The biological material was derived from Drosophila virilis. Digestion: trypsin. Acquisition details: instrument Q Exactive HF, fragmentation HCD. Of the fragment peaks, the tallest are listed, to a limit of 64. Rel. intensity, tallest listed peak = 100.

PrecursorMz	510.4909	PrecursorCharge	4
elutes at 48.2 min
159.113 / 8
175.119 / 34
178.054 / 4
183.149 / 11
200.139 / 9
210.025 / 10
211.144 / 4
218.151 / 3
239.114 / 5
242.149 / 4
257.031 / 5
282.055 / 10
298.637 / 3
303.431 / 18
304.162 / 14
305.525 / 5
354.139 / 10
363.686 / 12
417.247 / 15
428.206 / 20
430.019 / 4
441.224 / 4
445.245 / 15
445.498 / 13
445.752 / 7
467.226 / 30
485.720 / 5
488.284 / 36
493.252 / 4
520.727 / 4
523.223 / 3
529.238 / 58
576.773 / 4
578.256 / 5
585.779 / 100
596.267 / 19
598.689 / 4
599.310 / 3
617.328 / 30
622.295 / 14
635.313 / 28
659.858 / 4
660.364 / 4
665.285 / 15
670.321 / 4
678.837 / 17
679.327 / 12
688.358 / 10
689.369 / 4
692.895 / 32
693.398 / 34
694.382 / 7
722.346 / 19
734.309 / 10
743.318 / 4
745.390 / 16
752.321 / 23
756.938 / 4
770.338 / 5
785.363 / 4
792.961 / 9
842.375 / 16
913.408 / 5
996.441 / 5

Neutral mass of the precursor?
Multiplying (m/z − 1.00728) by 4 gives a neutral mass of 2037.934 Da.

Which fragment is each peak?
585.779 → y9 2+
529.238 → y8 2+
175.119 → y1
467.226 → b4
635.313 → y10 2+
752.321 → b7-H2O
428.206 → y6 2+
596.267 → b5
722.346 → y12 2+
678.837 → y11 2+
665.285 → b6-H2O
304.162 → y2
363.686 → y5 2+
354.139 → b3
239.114 → b2
578.256 → b5-H2O
485.720 → y7 2+
770.338 → b7
576.773 → y9-H2O 2+
670.321 → y11-NH3 2+
520.727 → y8-NH3 2+
441.224 → y3
298.637 → b5 2+

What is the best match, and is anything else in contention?
HTDLESSVLSDEERHER
Confidence in the match: high, 99%
Apparently also in the isolation window: VGGHAAEYGAEALER [z=3] - y3 417.247, y4 488.284, b6 493.252, y5 617.328, b7 622.295, b8 785.363, b9 842.375